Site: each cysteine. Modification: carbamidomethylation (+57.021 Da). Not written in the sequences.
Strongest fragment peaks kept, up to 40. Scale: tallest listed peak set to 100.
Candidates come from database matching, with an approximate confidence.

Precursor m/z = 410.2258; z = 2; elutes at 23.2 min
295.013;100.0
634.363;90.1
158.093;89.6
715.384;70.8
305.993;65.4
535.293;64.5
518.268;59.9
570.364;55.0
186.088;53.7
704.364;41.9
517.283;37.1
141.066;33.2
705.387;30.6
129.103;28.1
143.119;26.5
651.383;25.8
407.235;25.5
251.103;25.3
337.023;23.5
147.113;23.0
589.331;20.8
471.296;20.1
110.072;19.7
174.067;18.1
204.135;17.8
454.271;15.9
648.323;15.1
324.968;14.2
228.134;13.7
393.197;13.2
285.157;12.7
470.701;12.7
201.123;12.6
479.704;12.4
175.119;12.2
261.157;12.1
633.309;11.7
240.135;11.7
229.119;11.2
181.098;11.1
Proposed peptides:
#1 NAVQM(+15.99)LK	0.99
Modifications: oxidation on M5 | Precursor error: +6.1 ppm | Bond coverage: 4 of 6 | Source protein: 3'-5' RNA helicase YTHDC2 (YTHDC2, Q9H6S0) | Residues: 808-814 | Organism: Homo sapiens | Precursor neutral mass: 818.437 Da | Order not fixed by the main ion series: N1-A2, M5-L6
Fragment matches:
m/z 129.10: y1-H2O+
m/z 147.11: y1+
m/z 158.09: a2+
m/z 186.09: b2+
m/z 285.16: b3+
m/z 407.24: y3+
m/z 471.30: y4-CH4SO+
m/z 517.28: y4-H2O+
m/z 518.27: y4-NH3+
m/z 535.29: y4+
m/z 570.36: y5-CH4SO+
m/z 634.36: y5+

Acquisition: Sample origin: Homo sapiens. Digested with trypsin. Fragmentation was carried out by HCD.